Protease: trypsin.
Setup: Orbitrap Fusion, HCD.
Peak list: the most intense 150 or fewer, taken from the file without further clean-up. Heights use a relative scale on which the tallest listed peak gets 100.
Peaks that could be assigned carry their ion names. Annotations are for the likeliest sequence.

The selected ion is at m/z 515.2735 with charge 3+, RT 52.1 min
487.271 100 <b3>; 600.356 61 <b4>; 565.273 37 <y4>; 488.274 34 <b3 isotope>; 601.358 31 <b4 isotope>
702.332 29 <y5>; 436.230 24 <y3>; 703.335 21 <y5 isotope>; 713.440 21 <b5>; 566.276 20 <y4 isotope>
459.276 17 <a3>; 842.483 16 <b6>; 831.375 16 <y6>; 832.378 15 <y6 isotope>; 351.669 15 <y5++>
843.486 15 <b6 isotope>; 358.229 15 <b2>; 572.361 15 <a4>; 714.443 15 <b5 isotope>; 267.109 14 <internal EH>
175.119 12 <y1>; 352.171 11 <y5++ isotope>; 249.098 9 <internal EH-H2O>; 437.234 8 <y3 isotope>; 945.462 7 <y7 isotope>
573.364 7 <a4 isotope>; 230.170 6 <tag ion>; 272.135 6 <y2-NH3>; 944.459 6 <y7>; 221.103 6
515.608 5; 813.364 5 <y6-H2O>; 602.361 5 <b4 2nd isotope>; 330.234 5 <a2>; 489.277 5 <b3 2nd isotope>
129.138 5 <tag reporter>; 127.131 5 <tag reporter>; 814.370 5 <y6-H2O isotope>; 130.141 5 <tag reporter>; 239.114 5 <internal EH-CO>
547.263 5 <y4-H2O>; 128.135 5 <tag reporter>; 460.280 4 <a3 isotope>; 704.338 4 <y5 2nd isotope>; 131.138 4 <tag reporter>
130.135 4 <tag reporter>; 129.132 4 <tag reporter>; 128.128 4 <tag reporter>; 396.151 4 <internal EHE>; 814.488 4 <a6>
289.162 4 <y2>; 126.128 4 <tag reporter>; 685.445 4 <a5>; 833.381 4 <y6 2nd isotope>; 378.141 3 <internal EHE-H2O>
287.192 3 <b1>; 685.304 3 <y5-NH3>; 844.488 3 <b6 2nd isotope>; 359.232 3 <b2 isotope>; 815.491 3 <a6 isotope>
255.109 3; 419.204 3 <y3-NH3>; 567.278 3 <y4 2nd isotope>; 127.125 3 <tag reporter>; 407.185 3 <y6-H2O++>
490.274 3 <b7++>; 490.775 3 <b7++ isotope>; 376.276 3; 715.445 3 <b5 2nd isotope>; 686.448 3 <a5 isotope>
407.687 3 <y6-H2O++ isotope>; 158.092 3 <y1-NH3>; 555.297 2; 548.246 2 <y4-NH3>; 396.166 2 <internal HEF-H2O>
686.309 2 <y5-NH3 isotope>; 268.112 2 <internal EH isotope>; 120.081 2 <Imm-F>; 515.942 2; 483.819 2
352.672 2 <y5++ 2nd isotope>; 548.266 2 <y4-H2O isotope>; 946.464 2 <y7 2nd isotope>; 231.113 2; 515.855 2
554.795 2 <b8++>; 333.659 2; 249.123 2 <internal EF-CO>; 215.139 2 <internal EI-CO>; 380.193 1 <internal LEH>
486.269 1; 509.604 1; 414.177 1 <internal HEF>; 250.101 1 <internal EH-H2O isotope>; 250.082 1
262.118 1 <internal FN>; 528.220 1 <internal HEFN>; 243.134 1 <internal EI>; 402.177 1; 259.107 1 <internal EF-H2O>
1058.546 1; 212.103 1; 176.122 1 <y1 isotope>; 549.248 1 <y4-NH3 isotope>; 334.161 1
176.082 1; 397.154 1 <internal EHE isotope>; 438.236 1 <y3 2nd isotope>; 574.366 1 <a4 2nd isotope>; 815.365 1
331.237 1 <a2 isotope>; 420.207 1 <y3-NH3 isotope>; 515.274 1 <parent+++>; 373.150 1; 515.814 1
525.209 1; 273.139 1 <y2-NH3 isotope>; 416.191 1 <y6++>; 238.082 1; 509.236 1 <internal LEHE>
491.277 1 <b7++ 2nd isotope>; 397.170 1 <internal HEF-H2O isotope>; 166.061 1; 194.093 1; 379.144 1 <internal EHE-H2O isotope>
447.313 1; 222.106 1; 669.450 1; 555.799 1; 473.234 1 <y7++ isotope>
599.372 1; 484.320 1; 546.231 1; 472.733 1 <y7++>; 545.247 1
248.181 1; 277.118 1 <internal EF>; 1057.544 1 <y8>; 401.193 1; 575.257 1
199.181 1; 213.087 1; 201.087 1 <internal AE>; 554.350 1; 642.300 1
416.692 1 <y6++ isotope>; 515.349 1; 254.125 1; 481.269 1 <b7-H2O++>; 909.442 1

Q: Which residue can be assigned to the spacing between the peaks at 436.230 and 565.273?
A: The peaks are 129.043 apart, matching glutamate (E) with residue mass 129.043.

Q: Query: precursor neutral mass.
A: M = (m/z − 1.00728) × 3 = 1542.799 Da.

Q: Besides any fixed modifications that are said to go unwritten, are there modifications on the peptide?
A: Yes, record a TMT 6/10/11-plex tag on the N-terminus.

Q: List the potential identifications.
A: (+229.16)-GAEILEHEFNR (99%)

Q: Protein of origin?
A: Myosin heavy chain 95F (jar, Q01989), residues 1214 to 1224.